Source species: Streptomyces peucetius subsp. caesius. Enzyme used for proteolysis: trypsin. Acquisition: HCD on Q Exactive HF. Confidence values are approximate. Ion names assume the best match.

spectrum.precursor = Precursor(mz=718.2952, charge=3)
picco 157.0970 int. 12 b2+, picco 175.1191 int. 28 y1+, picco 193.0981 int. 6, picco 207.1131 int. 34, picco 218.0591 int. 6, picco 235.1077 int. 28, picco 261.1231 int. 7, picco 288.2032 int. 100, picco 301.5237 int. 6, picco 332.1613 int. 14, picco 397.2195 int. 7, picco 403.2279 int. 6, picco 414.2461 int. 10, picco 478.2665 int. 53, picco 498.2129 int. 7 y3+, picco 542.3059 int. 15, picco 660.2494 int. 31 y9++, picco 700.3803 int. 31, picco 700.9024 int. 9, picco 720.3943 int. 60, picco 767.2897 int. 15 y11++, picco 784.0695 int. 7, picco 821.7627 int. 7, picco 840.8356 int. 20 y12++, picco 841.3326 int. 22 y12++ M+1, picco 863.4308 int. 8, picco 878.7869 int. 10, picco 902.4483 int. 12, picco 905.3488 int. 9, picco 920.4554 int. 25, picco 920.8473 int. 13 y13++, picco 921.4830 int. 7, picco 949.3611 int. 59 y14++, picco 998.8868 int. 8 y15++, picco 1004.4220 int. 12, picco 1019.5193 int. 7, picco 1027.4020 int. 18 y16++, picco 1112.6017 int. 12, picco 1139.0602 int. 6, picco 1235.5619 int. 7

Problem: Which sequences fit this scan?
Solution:
  VGVGC[Carbamidomethyl]FVDSC[Carbamidomethyl]REC[Carbamidomethyl]EYC[Carbamidomethyl]R, 99%

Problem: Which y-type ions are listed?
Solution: y1, y3, y9, y11, y12, y13, y14, y15 and y16.

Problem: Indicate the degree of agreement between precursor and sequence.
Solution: The expected m/z is 718.2938, making the error +2.0 ppm.